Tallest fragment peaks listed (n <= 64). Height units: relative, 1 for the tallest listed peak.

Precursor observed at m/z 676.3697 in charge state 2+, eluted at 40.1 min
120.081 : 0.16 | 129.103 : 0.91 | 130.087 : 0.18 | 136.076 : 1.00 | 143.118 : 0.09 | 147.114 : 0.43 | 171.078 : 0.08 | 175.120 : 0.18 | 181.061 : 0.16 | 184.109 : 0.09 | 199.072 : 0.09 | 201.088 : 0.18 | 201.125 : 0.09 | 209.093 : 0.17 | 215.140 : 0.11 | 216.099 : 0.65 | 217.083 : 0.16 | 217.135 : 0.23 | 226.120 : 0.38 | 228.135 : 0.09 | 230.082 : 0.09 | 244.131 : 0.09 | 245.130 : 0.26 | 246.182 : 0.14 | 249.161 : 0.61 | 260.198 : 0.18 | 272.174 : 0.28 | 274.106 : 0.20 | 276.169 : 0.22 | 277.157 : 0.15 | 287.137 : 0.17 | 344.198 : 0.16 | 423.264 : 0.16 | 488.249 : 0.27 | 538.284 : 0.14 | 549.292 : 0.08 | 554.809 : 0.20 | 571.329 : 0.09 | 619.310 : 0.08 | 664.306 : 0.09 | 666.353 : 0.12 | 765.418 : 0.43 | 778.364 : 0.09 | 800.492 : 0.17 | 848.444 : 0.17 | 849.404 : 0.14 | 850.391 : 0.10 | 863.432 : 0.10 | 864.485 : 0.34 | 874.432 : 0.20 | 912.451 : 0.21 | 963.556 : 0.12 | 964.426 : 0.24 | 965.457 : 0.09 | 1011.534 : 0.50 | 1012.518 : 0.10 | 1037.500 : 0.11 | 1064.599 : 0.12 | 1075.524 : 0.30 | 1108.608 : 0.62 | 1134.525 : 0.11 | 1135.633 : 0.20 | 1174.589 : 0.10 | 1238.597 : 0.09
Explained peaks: 147.114: y1 +K | 246.182: y2 +V | 538.284: y4 +YE | 666.353: y5 +Q | 765.418: y6 +V | 864.485: y7 +V | 1108.608: y9 +PF | 554.809: y9^2 | 244.131: b2 +DK | 488.249: b4 +PF | 129.103: y1-H2O | 130.087: y1-NH3 | 226.120: b2-H2O | 344.198: internal PFV | 571.329: internal PFVVQ | 120.081: imm(F) | 136.076: imm(Y)
Possible sequences:
1) DKPFVVQYEVK	secure, 99%
Chemical formula: C64H98N14O18; Monoisotopic mass: 1350.7184 Da; Mass error: +4.8 ppm; Share of listed intensity explained: 41%; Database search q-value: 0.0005; Precursor neutral mass: 1350.725 Da; Stretches of unproven order: D1-K2, P3-F4, Y8-E9

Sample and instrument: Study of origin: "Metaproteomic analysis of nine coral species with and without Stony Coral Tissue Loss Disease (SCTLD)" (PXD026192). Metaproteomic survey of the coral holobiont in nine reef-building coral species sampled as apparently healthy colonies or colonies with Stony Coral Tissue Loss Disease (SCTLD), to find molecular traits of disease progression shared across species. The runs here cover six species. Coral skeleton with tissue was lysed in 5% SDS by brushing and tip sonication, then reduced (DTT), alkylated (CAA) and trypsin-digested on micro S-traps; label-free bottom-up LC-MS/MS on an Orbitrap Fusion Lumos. Recorded for this sample: organism: Pseudodiploria clivosa; material: coral nubbin (tissue with skeleton). The peptides come from proteins digested with trypsin. Spectrometer: Orbitrap Fusion Lumos.